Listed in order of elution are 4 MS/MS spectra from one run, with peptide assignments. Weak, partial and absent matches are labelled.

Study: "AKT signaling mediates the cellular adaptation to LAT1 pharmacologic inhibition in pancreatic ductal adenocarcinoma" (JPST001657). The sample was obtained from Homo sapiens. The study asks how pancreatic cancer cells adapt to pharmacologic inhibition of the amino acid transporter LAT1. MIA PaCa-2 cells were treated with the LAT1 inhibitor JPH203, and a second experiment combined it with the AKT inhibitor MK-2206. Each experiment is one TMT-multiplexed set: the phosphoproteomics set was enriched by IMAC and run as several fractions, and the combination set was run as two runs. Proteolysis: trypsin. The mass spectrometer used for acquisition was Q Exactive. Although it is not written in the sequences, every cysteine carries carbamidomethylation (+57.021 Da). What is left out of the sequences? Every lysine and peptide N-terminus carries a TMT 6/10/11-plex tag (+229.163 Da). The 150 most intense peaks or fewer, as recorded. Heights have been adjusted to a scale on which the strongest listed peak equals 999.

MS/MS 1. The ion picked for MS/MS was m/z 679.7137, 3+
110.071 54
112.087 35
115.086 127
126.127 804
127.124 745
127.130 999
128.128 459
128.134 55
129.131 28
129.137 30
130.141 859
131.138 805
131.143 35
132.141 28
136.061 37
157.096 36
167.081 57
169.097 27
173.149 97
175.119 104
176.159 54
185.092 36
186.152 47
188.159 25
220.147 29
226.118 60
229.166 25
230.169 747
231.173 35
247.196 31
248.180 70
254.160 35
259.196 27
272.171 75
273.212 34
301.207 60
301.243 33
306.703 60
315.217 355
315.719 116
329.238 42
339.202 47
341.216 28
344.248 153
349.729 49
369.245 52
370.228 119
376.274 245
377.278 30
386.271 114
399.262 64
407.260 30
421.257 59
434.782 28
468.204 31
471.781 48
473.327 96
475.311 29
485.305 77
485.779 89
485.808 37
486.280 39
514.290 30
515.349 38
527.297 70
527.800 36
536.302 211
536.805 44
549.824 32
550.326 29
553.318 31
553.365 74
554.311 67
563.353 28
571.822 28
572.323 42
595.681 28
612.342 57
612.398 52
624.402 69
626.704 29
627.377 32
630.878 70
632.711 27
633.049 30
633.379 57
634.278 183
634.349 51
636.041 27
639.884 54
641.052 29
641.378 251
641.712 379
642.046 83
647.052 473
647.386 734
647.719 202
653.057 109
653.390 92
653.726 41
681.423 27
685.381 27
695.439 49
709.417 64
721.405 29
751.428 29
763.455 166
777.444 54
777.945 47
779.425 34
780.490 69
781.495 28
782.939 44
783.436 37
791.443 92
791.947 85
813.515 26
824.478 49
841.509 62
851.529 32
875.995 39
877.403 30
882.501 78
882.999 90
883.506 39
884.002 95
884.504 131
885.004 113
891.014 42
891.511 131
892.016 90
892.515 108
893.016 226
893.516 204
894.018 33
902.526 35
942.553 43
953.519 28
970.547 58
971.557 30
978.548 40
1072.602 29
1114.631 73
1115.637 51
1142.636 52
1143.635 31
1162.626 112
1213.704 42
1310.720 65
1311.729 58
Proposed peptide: RLAAAEETAVS(+79.97)PRK
Confidence in the match: 99%
Other contenders: none found
Precursor mass error: +0.4 ppm; Observed mass: 2036.119 Da; Residues whose order the peaks leave open: L2-E6, V10-S11, P12-R13
Peak labels: 112.087 (immonium R-NH3) | 126.127 (reporter ion) | 127.124 (reporter ion) | 127.130 (reporter ion) | 128.128 (reporter ion) | 128.134 (reporter ion) | 129.131 (reporter ion) | 129.137 (reporter ion) | 130.141 (reporter ion) | 131.138 (reporter ion) | 131.143 (reporter ion) | 132.141 (reporter ion+i) | 230.169 (intact tag) | 231.173 (intact tag+i) | 306.703 (y3-NH3²⁺) | 315.217 (y3²⁺) | 315.719 (y3²⁺+i) | 349.729 (y4-H3PO4²⁺) | 376.274 (y1) | 377.278 (y1+i) | 386.271 (b1) | 399.262 (y5-H3PO4²⁺) | 421.257 (b6²⁺) | 434.782 (y6-H3PO4²⁺) | 485.305 (y7-H3PO4²⁺) | 485.779 (b7²⁺) | 485.808 (y7-H3PO4²⁺+i) | 486.280 (b7²⁺+i) | 515.349 (y2-NH3) | 527.297 (b8-H2O²⁺) | 527.800 (b8-H2O²⁺+i) | 536.302 (b8²⁺) | 536.805 (b8²⁺+i) | 549.824 (y8-H3PO4²⁺) | 550.326 (y8-H3PO4²⁺+i) | 553.365 (b3-NH3) | 571.822 (b9²⁺) | 612.342 (b10-H2O²⁺) | 612.398 (y3-NH3) | 624.402 (b4-NH3) | 647.052 (prec-H3PO4³⁺) | 647.386 (prec-H3PO4³⁺+i) | 647.719 (prec-H3PO4³⁺+2i) | 685.381 (y11-H3PO4²⁺) | 695.439 (b5-NH3) | 777.444 (y13-H3PO4²⁺) | 777.945 (y13-H3PO4²⁺+i) | 813.515 (a6) | 824.478 (b6-NH3) | 841.509 (b6) | 942.553 (a7) | 953.519 (b7-NH3) | 970.547 (b7) | 971.557 (b7+i) | 1114.631 (a9) | 1115.637 (a9+i) | 1142.636 (b9) | 1143.635 (b9+i) | 1310.720 (b11-H3PO4) | 1311.729 (b11-H3PO4+i)

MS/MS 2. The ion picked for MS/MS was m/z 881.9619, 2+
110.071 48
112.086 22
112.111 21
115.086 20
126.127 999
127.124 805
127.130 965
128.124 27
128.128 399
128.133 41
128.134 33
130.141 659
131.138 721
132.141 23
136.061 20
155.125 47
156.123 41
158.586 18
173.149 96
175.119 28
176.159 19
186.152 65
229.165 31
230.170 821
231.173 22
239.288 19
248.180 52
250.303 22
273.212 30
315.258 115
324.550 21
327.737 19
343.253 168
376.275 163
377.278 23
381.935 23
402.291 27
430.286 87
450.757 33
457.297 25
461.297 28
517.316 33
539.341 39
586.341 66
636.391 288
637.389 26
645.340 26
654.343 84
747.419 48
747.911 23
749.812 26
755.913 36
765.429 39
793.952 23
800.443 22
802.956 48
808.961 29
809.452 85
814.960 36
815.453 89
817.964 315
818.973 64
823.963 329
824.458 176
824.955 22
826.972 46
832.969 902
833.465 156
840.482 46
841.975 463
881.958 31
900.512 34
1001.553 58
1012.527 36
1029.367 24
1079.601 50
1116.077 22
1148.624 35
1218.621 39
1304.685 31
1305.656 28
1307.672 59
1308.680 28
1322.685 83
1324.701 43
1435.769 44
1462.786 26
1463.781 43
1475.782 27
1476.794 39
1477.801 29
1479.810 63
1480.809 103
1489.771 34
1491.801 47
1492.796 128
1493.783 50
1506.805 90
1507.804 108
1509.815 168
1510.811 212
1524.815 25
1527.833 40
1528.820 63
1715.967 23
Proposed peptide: LSSS(+79.97)ASREPYK
Confidence in the match: 95%
Other contenders: none found
Precursor mass error: +1.4 ppm; Observed mass: 1761.909 Da; Residues whose order the peaks leave open: A5-R7
Peak labels: 112.086 (immonium R-NH3) | 126.127 (reporter ion) | 127.124 (reporter ion) | 127.130 (reporter ion) | 128.124 (reporter ion) | 128.128 (reporter ion) | 128.133 (reporter ion) | 128.134 (reporter ion) | 130.141 (reporter ion) | 131.138 (reporter ion) | 132.141 (reporter ion+i) | 230.170 (intact tag) | 231.173 (intact tag+i) | 315.258 (a1) | 343.253 (b1) | 376.275 (y1) | 377.278 (y1+i) | 402.291 (a2) | 430.286 (b2) | 450.757 (b7-H3PO4²⁺) | 517.316 (b3) | 539.341 (y2) | 586.341 (b4-H3PO4) | 636.391 (y3) | 637.389 (y3+i) | 645.340 (b10-H3PO4²⁺) | 747.419 (y4-H2O) | 765.429 (y4) | 832.969 (prec-H3PO4²⁺) | 833.465 (prec-H3PO4²⁺+i) | 881.958 (prec²⁺) | 900.512 (b7-H3PO4) | 1079.601 (y7) | 1148.624 (y8-H3PO4) | 1322.685 (y10-H3PO4)

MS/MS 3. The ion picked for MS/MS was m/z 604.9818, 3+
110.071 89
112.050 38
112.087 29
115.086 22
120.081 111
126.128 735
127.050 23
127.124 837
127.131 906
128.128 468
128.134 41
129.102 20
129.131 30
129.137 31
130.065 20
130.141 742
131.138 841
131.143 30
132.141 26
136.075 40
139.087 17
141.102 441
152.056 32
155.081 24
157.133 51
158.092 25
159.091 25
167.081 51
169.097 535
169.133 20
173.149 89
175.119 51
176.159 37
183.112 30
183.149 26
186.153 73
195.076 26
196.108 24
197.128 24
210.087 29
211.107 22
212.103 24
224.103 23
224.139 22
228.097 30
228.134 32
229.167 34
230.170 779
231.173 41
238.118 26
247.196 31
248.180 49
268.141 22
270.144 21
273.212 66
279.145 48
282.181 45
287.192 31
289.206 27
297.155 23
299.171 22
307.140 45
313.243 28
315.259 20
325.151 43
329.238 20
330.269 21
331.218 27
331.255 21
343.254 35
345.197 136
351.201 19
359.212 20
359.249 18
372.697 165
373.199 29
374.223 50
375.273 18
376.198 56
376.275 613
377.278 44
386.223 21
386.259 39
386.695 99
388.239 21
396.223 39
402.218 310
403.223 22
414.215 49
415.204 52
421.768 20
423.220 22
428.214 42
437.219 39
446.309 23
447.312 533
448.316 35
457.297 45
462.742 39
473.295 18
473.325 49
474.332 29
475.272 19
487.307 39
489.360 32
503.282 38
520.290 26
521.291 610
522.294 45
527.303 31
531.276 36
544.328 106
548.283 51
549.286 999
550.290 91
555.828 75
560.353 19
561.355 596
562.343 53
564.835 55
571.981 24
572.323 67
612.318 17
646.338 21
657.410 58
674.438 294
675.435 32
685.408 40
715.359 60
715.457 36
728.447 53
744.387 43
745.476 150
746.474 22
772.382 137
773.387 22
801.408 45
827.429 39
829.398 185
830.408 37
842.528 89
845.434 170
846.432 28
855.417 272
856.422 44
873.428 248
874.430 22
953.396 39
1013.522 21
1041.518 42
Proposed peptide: DGFPS(+79.97)GTPALNAK
Confidence in the match: 95%
Other contenders: none found
Precursor mass error: +0.6 ppm; Observed mass: 1811.924 Da; Residues whose order the peaks leave open: S5-T7
Peak labels: 120.081 (immonium F) | 126.128 (reporter ion) | 127.124 (reporter ion) | 127.131 (reporter ion) | 128.128 (reporter ion) | 128.134 (reporter ion) | 129.131 (reporter ion) | 129.137 (reporter ion) | 130.141 (reporter ion) | 131.138 (reporter ion) | 131.143 (reporter ion) | 132.141 (reporter ion+i) | 141.102 (int. PA-CO) | 169.097 (int. PA) | 228.134 (int. LN) | 230.170 (intact tag) | 231.173 (intact tag+i) | 270.144 (int. TPA) | 282.181 (int. PAL) | 299.171 (int. ALN) | 345.197 (b1) | 359.249 (y1-NH3) | 374.223 (a2) | 376.275 (y1) | 377.278 (y1+i) | 396.223 (int. PALN) | 402.218 (b2) | 403.223 (b2+i) | 421.768 (y6²⁺) | 447.312 (y2) | 448.316 (y2+i) | 521.291 (a3) | 522.294 (a3+i) | 531.276 (b3-H2O) | 544.328 (y3-NH3) | 549.286 (b3) | 550.290 (b3+i) | 561.355 (y3) | 572.323 (prec-H3PO4³⁺) | 646.338 (b4) | 657.410 (y4-NH3) | 674.438 (y4) | 715.359 (b5-H3PO4) | 728.447 (y5-NH3) | 745.476 (y5) | 746.474 (y5+i) | 772.382 (b6-H3PO4) | 773.387 (b6-H3PO4+i) | 842.528 (y6) | 873.428 (b7-H3PO4) | 874.430 (b7-H3PO4+i) | 953.396 (b7-H2O) | 1041.518 (b9-H3PO4)

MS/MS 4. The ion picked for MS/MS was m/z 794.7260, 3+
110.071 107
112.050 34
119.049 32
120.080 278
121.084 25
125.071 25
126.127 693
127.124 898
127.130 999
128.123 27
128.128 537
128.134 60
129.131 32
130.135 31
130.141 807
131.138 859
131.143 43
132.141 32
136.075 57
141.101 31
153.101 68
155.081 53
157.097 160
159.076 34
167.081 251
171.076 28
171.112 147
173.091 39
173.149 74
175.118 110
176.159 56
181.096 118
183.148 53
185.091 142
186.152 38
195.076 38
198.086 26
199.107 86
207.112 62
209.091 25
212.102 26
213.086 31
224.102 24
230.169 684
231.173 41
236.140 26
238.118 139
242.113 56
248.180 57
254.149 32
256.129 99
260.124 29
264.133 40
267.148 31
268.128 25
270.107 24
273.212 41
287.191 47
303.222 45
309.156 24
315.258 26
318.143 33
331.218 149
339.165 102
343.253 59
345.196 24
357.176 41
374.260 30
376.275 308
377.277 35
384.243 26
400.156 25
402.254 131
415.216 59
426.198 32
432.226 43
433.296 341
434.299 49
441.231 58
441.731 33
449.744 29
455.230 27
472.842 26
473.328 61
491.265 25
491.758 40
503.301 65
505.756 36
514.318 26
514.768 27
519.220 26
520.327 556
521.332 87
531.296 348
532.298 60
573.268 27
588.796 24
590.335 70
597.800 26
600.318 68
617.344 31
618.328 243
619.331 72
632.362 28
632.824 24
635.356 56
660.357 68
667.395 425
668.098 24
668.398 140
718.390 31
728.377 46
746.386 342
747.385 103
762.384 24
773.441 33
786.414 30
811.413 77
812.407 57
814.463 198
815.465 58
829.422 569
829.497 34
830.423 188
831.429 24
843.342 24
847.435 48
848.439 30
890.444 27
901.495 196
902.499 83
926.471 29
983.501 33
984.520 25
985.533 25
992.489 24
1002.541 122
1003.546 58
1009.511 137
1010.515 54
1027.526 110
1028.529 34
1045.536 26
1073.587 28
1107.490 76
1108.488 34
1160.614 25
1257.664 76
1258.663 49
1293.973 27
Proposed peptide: TAESQTPT(+79.97)PSATSFFSGK
Confidence in the match: 50%
Other contenders: TAESQT(+79.97)PTPSATSFFSGK, 50%
The peaks do not settle the modification site.
Observed mass: 2381.156 Da
Peak labels, assuming the first: 120.080 (immonium F) | 121.084 (immonium F+i) | 126.127 (reporter ion) | 127.124 (reporter ion) | 127.130 (reporter ion) | 128.123 (reporter ion) | 128.128 (reporter ion) | 128.134 (reporter ion) | 129.131 (reporter ion) | 130.135 (reporter ion) | 130.141 (reporter ion) | 131.138 (reporter ion) | 131.143 (reporter ion) | 132.141 (reporter ion+i) | 155.081 (int. AT-H2O) | 157.097 (int. PS-CO) | 159.076 (int. SA) | 167.081 (int. PS-H2O) | 171.112 (int. TP-CO) | 173.091 (int. AT) | 181.096 (int. TP-H2O) | 185.091 (int. PS) | 199.107 (int. TP) | 230.169 (intact tag) | 231.173 (intact tag+i) | 238.118 (int. PSA-H2O) | 242.113 (int. SAT-H2O) | 256.129 (int. PSA) | 260.124 (int. SAT) | 303.222 (a1) | 331.218 (b1) | 357.176 (int. PSAT) | 374.260 (a2) | 376.275 (y1) | 377.277 (y1+i) | 384.243 (b2-H2O) | 402.254 (b2) | 433.296 (y2) | 434.299 (y2+i) | 503.301 (a3) | 520.327 (y3) | 521.332 (y3+i) | 531.296 (b3) | 532.298 (b3+i) | 590.335 (a4) | 600.318 (b4-H2O) | 618.328 (b4) | 619.331 (b4+i) | 667.395 (y4) | 668.398 (y4+i) | 718.390 (a5) | 728.377 (b5-H2O) | 746.386 (b5) | 747.385 (b5+i) | 814.463 (y5) | 815.465 (y5+i) | 829.422 (b6-H2O) | 830.423 (b6-H2O+i) | 831.429 (b6-H2O+2i) | 847.435 (b6) | 848.439 (b6+i) | 901.495 (y6) | 902.499 (y6+i) | 926.471 (b7-H2O) | 1002.541 (y7) | 1003.546 (y7+i) | 1027.526 (b8-H3PO4) | 1028.529 (b8-H3PO4+i) | 1073.587 (y8) | 1107.490 (b8-H2O) | 1108.488 (b8-H2O+i) | 1160.614 (y9) | 1257.664 (y10) | 1258.663 (y10+i)